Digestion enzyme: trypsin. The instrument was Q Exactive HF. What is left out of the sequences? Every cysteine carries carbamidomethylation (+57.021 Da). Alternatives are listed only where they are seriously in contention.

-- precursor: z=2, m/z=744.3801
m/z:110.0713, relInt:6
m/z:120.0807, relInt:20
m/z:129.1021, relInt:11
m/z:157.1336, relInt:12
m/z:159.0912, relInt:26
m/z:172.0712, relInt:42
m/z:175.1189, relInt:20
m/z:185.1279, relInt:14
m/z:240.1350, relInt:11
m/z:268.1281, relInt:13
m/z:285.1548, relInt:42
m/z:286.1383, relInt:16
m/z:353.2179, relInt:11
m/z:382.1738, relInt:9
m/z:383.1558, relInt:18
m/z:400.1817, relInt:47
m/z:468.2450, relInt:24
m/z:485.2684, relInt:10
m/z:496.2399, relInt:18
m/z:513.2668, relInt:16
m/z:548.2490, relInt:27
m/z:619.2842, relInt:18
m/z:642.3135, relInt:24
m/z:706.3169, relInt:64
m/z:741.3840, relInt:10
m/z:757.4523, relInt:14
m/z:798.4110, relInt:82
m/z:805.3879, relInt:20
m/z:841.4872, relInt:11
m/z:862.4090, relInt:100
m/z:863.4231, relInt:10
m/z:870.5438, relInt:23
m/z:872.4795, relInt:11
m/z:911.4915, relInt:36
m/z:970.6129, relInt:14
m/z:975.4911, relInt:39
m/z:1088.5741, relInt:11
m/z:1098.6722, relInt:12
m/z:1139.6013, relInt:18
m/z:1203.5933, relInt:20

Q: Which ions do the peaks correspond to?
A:
- y4, 548.2490
- y5, 619.2842
- y6, 706.3169
- y7, 805.3879
- y8, 862.4090
- y9, 975.4911
- y10, 1088.5741
- y11, 1203.5933
- b2, 172.0712
- b3, 285.1548
- b4, 400.1817
- b5, 513.2668
- y7-CH4SO, 741.3840
- y8-CH4SO, 798.4110
- y9-CH4SO, 911.4915
- y11-CH4SO, 1139.6013
- b3-NH3, 268.1281
- b4-H2O, 382.1738
- b4-NH3, 383.1558
- b5-NH3, 496.2399
- a5, 485.2684
- internal GLD, 286.1383

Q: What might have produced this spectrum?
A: NGLDLLGVSAPERM[+15.9949] (confidence 99%)

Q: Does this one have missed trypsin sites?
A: n = 1; after R13.

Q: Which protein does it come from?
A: Arginine--tRNA ligase (argS, A0AAJ5SH36, Microbacterium maritypicum), residues 541 to 554 (other genes whose proteins hold it: 1).

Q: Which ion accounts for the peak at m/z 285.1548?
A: The peak at m/z 285.1548 belongs to b3, i.e. the first 3 residues (NGL), charge 1+.

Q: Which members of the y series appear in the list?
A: y4, y5, y6, y7, y8, y9, y10 and y11.